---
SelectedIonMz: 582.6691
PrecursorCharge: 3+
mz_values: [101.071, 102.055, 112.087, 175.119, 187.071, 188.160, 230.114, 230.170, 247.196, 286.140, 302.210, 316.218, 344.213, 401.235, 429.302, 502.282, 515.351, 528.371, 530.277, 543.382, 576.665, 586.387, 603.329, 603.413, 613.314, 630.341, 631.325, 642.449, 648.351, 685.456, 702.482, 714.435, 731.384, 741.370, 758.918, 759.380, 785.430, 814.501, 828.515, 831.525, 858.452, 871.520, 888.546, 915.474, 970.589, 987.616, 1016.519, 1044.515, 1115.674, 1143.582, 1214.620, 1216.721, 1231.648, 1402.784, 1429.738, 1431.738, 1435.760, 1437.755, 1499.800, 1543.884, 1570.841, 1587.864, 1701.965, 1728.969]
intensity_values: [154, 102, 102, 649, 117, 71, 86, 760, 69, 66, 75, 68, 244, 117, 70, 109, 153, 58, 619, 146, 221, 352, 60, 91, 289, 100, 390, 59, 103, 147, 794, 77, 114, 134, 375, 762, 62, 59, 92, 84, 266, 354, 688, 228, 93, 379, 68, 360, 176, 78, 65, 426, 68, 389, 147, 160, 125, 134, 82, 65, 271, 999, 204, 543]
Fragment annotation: 175.119 is y1 +R | 603.413 is y3 +AK(+229.16) | 302.210 is y3^2 | 702.482 is y4 +V | 831.525 is y5 +E | 888.546 is y6 +G | 987.616 is y7 +V | 1115.674 is y8 +Q | 1216.721 is y9 +T | 1402.784 is y11 +GE | 344.213 is b1 +(+229.16)-N | 401.235 is b2 +G | 530.277 is b3 +E | 631.325 is b4 +T | 759.380 is b5 +Q | 858.452 is b6 +V | 915.474 is b7 +G | 1044.515 is b8 +E | 1143.582 is b9 +V | 1214.620 is b10 +A | 515.351 is y2-17 | 586.387 is y3-17 | 685.456 is y4-17 | 814.501 is y5-17 | 871.520 is y6-17 | 970.589 is y7-17 | 613.314 is b4-18 | 741.370 is b5-18 | 316.218 is a1 | 502.282 is a3 | 603.329 is a4 | 731.384 is a5 | 1016.519 is a8 | 576.665 is precursor-18^3 | 187.071 is GE internal | 230.114 is TQ internal | 286.140 is VGE internal | 429.302 is AK(+229.16) internal | 528.371 is VAK(+229.16) internal | 101.071 is immonium Q | 102.055 is immonium E | 112.087 is immonium R-17 | 230.170 is whole tag
Proposed peptides:
1. (+229.16)-NGETQVGEVAK(+229.16)R	0.99
PTMs: a TMT 6/10/11-plex tag on the N-terminus and a TMT 6/10/11-plex tag on K11; Share of listed intensity explained: 73%; Bonds covered: 11 of 11; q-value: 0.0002; Protein match: Chaperone protein DnaK (dnaK, P45554); Position in protein: 44-55; Protein's organism: Staphylococcus aureus; Precursor neutral mass: 1744.985 Da

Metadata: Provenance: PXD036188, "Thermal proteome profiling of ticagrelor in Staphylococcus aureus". Sample species: Staphylococcus aureus. Conditions of this sample: tmt mix: ticagrelor doses and temperatures (2D thermal proteome profiling). The digest was prepared with trypsin. Spectrometer: Q Exactive.